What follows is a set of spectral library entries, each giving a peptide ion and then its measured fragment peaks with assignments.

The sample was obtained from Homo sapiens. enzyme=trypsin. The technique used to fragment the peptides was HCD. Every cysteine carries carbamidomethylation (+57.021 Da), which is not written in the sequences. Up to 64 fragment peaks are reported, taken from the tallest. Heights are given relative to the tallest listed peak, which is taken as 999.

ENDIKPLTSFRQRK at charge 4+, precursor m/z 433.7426
129.102	374	y1-H2O
181.061	61	?
183.149	59	internal-PL-CO
186.124	19	?
187.145	23	?
198.087	15	?
199.071	14	?
201.123	59	?
209.055	33	?
211.144	22	internal-PL
226.082	100	b2-H2O
230.077	22	internal-ND
242.186	17	internal-IK
246.135	16	?
274.129	22	?
311.245	27	?
323.098	75	?
324.080	32	?
341.110	87	b3-H2O
347.194	36	?
359.120	19	b3
372.222	16	?
372.553	27	?
378.225	97	y9+++
388.712	19	?
391.161	72	?
397.717	156	?
402.726	16	y6-NH3++
406.171	18	?
409.171	127	?
411.241	98	y6++
415.248	44	?
420.923	62	y10+++
424.249	14	?
426.199	33	?
452.761	21	y7-H2O++
453.253	52	y7-NH3++
454.193	17	b4-H2O
454.257	97	?
461.765	321	y7++
493.780	60	?
496.959	36	y12+++
502.786	409	?
509.301	27	y8-H2O++
509.798	31	y8-NH3++
518.307	188	y8++
529.298	27	?
534.975	16	y13+++
535.309	20	y13+++ isotope
549.320	27	?
557.827	106	y9-H2O++
558.324	158	y9-NH3++
566.833	999	y9++
593.320	23	?
594.850	20	?
630.881	87	y10++
651.390	24	?
653.357	23	?
662.316	56	?
679.340	34	b6-H2O
717.415	18	y5-NH3
777.404	16	?
804.450	20	y6-NH3
905.494	41	y7-NH3
Conf.: 99%

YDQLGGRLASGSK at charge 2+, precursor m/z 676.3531
101.071	460	immonium Q
110.072	106	?
129.102	357	y1-H2O
130.086	170	y1-NH3
136.076	514	immonium Y
147.076	43	?
147.113	333	y1
155.082	32	?
175.071	37	?
216.135	45	y2-H2O
233.092	142	?
234.145	137	y2
244.093	37	internal-DQ
244.166	37	?
251.103	141	a2
279.095	193	b2
291.167	49	y3
296.125	52	?
357.172	34	?
373.208	49	?
378.199	221	y4
407.157	452	b3
417.228	43	?
449.236	62	y5
473.278	63	y10++
520.237	48	b4
528.300	176	y11-H2O++
528.796	398	y11-NH3++
537.307	704	y11++
562.318	54	y6
577.274	36	?
585.817	52	y12-H2O++
594.819	241	y12++
633.334	35	?
641.328	38	?
644.094	62	?
644.334	35	?
651.920	40	?
652.989	40	?
657.337	41	?
658.332	40	?
667.344	134	precursor-H2O++
704.372	52	?
774.435	33	?
775.442	56	y8
814.444	33	y9-H2O
815.448	55	y9-NH3
832.463	999	y9
834.448	51	?
875.464	48	?
896.939	34	?
927.527	40	y10-H2O
928.509	56	y10-NH3
945.546	552	y10
974.503	158	b9
977.490	108	?
1056.566	56	y11-NH3
1061.545	46	b10
1073.596	114	y11
1118.554	134	b11
1177.593	40	a12
1188.619	56	y12
1205.581	131	b12
1223.596	47	?
Conf.: 99%

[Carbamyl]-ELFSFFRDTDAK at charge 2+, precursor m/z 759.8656
110.071	212	?
120.081	511	immonium F
129.102	567	y1-H2O
130.086	250	y1-NH3
136.076	241	?
145.061	210	a1
147.113	411	y1
159.092	147	?
173.056	953	b1
200.139	117	y2-H2O
201.123	65	y2-NH3
215.140	130	?
218.150	999	y2
244.093	59	?
260.198	42	?
261.159	39	internal-LF
286.139	623	b2
348.193	43	internal-LFS
433.207	59	b3
434.224	176	y4
456.138	46	?
502.227	45	b4-H2O
534.302	157	?
617.300	238	y10++
644.376	172	?
655.339	41	?
673.845	242	y11++
705.346	130	y6
729.851	62	?
731.423	55	?
738.364	295	?
747.391	44	?
751.349	232	precursor-NH3++
775.419	147	?
807.921	54	?
811.405	55	?
852.420	203	y7
869.375	144	?
922.135	54	?
930.945	41	?
959.488	47	?
982.461	57	y8-NH3
999.498	218	y8
1000.486	60	?
1016.449	179	?
1017.434	48	?
1068.503	55	y9-H2O
1069.503	120	y9-NH3
1085.492	176	b8
1086.518	682	y9
1105.491	44	?
1120.512	44	?
1129.528	135	?
1131.563	120	?
1135.579	41	?
1200.640	44	?
1206.589	47	?
1233.590	428	y10
1258.565	122	?
1284.546	197	b10-NH3
1301.585	812	b10
1346.679	114	y11
1372.606	126	b11
1391.623	72	?
Conf.: 99%

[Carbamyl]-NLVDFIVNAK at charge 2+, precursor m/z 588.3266
84.045	54	?
84.081	77	immonium K-NH3
86.097	443	immonium L/I
87.056	154	immonium N
102.055	48	?
110.071	50	?
115.050	407	?
120.081	118	immonium F
129.103	96	y1-H2O
130.061	60	a1
130.087	57	y1-NH3
136.076	63	?
147.113	86	y1
158.056	999	b1
183.113	103	?
184.073	115	?
185.165	104	internal-LV-CO
200.140	130	y2-H2O
201.124	98	y2-NH3
213.159	61	internal-LV
218.150	68	y2
226.119	137	?
228.135	128	?
229.118	63	?
243.146	156	a2
263.103	73	internal-DF
271.140	785	b2
282.182	22	?
315.166	53	y3-NH3
325.187	254	?
327.203	26	internal-IVN
328.187	62	internal-LVD
332.193	267	y3
342.212	52	a3
353.181	26	b3-NH3
359.174	52	?
362.171	24	internal-VDF
370.208	75	b3
376.188	147	internal-DFI
414.238	49	y4-NH3
431.260	284	y4
447.261	22	?
475.254	98	internal-LVDF
485.238	85	b4
536.798	67	?
544.346	121	y5
550.794	155	?
571.310	23	?
600.330	106	?
642.875	55	?
656.869	90	?
660.333	71	?
691.414	243	y6
758.450	28	?
771.425	23	?
789.410	22	y7-NH3
806.442	833	y7
814.484	29	?
822.504	202	?
887.019	55	?
905.509	404	y8
944.061	61	?
1018.586	25	y9
1019.593	25	y9 isotope
Conf.: 99%